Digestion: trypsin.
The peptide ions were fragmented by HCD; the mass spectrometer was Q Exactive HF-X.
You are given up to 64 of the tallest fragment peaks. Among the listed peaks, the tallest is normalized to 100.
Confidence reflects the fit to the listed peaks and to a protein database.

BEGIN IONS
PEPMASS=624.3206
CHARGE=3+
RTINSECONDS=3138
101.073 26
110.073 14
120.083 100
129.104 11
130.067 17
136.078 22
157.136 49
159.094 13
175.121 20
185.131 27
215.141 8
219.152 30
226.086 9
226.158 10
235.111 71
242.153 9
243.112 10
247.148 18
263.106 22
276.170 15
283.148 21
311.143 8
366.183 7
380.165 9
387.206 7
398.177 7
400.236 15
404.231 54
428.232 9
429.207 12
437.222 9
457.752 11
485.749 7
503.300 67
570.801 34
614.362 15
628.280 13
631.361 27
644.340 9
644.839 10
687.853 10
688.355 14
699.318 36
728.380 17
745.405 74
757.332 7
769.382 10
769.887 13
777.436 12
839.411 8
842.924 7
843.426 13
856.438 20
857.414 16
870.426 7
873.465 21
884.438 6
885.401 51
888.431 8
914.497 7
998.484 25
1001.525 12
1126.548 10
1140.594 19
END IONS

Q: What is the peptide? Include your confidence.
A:
1. DFLDHAWLQNQVQTR | firm

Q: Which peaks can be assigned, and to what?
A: immonium Q at 101.073, immonium H at 110.073, immonium F at 120.083, immonium W at 159.094, y(1) at 175.121, a(2) at 235.111, int(LQ) at 242.153, int(QN) at 243.112, b(2) at 263.106, y(2) at 276.170, int(LDH) at 366.183, y(3)-NH3 at 387.206, y(3) at 404.231, y(7)-H2O++ at 428.232, int(LDHA) at 437.222, y(4) at 503.300, b(5) at 628.280, y(5) at 631.361, b(6) at 699.318, y(6)-NH3 at 728.380, y(6) at 745.405, y(7)-NH3 at 856.438, y(7) at 873.465, b(7) at 885.401, b(8) at 998.484, b(9) at 1126.548
Likely interfering peptide: ALFYSFPEHYTLPQR (3+, m/z 623.66): b(2) at 185.131, y(3) at 400.236, y(6) at 777.436, y(7) at 914.497, y(9) at 1140.594